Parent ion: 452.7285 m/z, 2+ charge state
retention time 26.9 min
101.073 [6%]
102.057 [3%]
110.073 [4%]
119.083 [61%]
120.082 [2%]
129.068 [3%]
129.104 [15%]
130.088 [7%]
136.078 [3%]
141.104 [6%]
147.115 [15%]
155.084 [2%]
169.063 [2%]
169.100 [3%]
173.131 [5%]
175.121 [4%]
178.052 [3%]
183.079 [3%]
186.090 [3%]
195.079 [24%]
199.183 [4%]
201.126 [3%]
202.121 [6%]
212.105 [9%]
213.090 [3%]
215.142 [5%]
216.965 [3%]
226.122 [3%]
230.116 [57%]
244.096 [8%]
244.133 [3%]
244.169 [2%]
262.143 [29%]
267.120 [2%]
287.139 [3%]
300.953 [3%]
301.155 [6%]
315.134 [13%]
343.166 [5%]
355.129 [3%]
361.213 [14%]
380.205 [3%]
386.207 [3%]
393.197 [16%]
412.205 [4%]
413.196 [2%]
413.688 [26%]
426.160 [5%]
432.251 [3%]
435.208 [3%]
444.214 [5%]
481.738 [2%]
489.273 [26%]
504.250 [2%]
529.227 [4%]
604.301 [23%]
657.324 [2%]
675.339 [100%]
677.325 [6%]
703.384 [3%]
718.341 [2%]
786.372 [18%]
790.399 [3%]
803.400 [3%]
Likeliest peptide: TQADGAVDK
Probability correct: 0.99
PTMs: none | Intensity explained: 63% | Bond coverage: 8 of 8 | Observed mass: 903.442 Da
Assigned peaks: 147.115 (y1), 262.143 (y2), 361.213 (y3), 432.251 (y4), 489.273 (y5), 604.301 (y6), 675.339 (y7), 803.400 (y8), 230.116 (b2), 301.155 (b3), 129.104 (y1-H2O), 130.088 (y1-NH3), 244.133 (y2-H2O), 657.324 (y7-H2O), 786.372 (y8-NH3), 393.197 (y8-H2O++), 212.105 (b2-H2O), 213.090 (b2-NH3), 202.121 (a2), 444.214 (precursor-NH3++), 129.068 (int GA), 244.096 (int ADG), 315.134 (int QAD), 343.166 (int DGAV), 101.073 (Imm-Q)

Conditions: Experimental condition: material: bacterial cells; medium: meat simulation medium; time: exponential growth phase. Digested with trypsin. The spectra come from Q Exactive HF-X, and fragmentation was by HCD.